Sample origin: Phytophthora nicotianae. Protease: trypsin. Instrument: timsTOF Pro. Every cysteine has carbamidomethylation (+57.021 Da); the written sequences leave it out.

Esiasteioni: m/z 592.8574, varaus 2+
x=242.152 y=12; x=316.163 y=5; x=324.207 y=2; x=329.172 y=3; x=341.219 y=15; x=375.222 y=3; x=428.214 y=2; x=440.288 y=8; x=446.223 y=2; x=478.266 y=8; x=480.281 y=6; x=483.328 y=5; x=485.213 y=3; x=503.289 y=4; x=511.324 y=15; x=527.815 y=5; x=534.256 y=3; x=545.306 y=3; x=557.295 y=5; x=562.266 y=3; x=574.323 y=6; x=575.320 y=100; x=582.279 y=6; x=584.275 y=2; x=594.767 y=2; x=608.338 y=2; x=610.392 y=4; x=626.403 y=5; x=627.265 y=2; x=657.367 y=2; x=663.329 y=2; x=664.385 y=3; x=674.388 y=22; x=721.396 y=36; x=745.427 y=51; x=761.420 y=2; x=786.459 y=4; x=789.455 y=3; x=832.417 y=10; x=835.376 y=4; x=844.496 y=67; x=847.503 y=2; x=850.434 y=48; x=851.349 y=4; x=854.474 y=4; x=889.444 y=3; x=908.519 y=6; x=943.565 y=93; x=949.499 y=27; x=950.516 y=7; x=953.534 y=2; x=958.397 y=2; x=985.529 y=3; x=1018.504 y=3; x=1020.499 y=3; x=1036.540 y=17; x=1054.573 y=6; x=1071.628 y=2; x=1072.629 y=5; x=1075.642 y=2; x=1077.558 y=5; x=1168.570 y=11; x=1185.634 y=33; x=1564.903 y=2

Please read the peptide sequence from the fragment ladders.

The neutral mass calculated from the precursor m/z 592.8574 and charge 2+ is 1183.700 Da.

Starting from water plus a proton (19.018), the y series reads from the C-terminus:
y(n) 478.266: +459.248 = an unread stretch
y(n) 575.320: +97.054 = P
y(n) 674.388: +99.068 = V
y(n) 745.427: +71.039 = A
y(n) 844.496: +99.069 = V
y(n) 943.565: +99.069 = V
y(n) 1071.628: +128.063 = Q
Final y -> MH+: 113.08 = L/I

b ladder (N-terminus first), start = proton (1.007):
b2 242.152: +241.145 = perhaps L/I + Q (order unknown)
b3 341.219: +99.067 = V
b4 440.288: +99.069 = V
b5 511.324: +71.036 = A
b6 610.392: +99.068 = V

Together the steps give LQVVAVP{459.248}, with each open stretch written as its mass. L is written for L/I.

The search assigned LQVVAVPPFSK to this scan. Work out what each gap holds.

459.248 = PFSK (calculated 459.248)
Whole peptide: calculated 1183.696 Da, measured 1183.700.

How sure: 0.99
Fragment ions: 242.152 b2; 341.219 b3; 440.288 b4; 478.266 y4; 483.328 a5; 511.324 b5; 575.320 y5; 610.392 b6; 657.367 y6-NH3; 674.388 y6; 745.427 y7; 844.496 y8; 943.565 y9; 1071.628 y10
Looks chimeric with: FSVEFAQLDK, charge 2, m/z 592.30; its peaks: 375.222 y3; 574.323 y5; 850.434 y7; 949.499 y8; 1036.540 y9